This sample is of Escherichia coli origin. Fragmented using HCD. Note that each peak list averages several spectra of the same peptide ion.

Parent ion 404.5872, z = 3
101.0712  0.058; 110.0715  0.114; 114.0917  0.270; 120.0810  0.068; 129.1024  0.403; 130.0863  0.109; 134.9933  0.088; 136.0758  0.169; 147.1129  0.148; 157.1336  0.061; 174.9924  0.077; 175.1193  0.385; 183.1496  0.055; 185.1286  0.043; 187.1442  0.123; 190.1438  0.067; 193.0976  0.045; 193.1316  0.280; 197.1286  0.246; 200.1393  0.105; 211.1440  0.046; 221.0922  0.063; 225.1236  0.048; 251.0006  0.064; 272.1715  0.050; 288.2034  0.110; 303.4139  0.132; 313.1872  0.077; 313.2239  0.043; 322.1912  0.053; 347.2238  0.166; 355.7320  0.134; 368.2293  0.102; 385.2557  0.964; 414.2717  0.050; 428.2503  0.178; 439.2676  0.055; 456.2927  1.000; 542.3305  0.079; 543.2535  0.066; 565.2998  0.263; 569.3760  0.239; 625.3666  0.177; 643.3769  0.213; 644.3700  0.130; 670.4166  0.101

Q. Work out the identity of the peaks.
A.
456.29 → y4+
385.26 → y3+
175.12 → y1+
193.13 → y3++
569.38 → y5+
643.38 → b6+
625.37 → b6-H2O+
644.37 → b6+ 13C
288.20 → y2+
200.14 → b2+
368.23 → y3-NH3+
542.33 → b5+
313.19 → b6-H2O++
157.13 → int(LA-CO)
101.07 → imm(Q)
439.27 → y4-NH3+
183.15 → int(PL-CO)
322.19 → b6++
414.27 → b4+
211.14 → int(PL)
313.22 → b3+
185.13 → int(LA)

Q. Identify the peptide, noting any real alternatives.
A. AKITQTLAPLR
Estimated confidence: 0.99

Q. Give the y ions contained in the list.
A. y1, y2, y3, y4 and y5.

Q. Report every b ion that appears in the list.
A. b2, b3, b4, b5 and b6.

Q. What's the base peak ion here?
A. The signal at m/z 456.2927 is annotated y4+: the last 4 residues (APLR), charge 1+.

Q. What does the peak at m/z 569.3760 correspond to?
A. The signal at m/z 569.3760 is annotated y5+: the last 5 residues (LAPLR), charge 1+.